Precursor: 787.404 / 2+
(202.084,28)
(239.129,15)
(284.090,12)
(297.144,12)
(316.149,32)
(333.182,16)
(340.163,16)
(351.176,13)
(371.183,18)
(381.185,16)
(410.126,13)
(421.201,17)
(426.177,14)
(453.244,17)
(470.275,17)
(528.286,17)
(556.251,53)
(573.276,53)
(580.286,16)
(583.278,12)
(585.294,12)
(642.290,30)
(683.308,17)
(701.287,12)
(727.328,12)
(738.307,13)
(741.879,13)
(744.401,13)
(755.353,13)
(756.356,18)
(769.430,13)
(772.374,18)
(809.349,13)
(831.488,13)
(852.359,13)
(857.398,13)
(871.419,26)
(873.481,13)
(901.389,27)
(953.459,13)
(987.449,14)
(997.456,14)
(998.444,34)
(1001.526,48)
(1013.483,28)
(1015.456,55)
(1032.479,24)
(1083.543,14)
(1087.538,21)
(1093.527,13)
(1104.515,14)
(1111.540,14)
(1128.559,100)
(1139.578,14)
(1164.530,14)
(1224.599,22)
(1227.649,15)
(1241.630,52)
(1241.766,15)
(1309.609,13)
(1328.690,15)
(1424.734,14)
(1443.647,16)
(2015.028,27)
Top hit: KNNLCPSGSNIISNL
Chance of being right: 99%
Modified residues: none
Molecular formula: C65H112N20O23S
Monoisotopic mass: 1572.7930 Da
Order not shown by the fragments: K1-L4, P6-S9, N14-L15
Fragment assignments:
internal SN 202.084
y3-NH3 316.149
y3 333.182
b3-NH3 340.163
b4-NH3 453.244
b4 470.275
b5-NH3 556.251
b5 573.276
b9 901.389
b10-H2O 997.456
b10-NH3 998.444
y10 1001.526
b10 1015.456
y11-NH3 1087.538
y11 1104.515
b11-NH3 1111.540
b11 1128.559
b12-NH3 1224.599
b12 1241.630
b13 1328.690
b14-H2O 1424.734

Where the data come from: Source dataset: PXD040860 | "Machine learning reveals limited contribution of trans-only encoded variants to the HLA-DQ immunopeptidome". Source organism: Homo sapiens. Recorded for this sample: run type: fraction series; strain: IHW09093; material: HLA-homozygous B lymphoblastoid cells; medium: RPMI with 15% fetal bovine serum and sodium pyruvate; extract: HLA-DQ-bound peptides (SPVL3 antibody affinity eluate); fraction: RP-HPLC fraction 22. Enzyme field: none; sample not digested. Source instrument: TripleTOF 5600.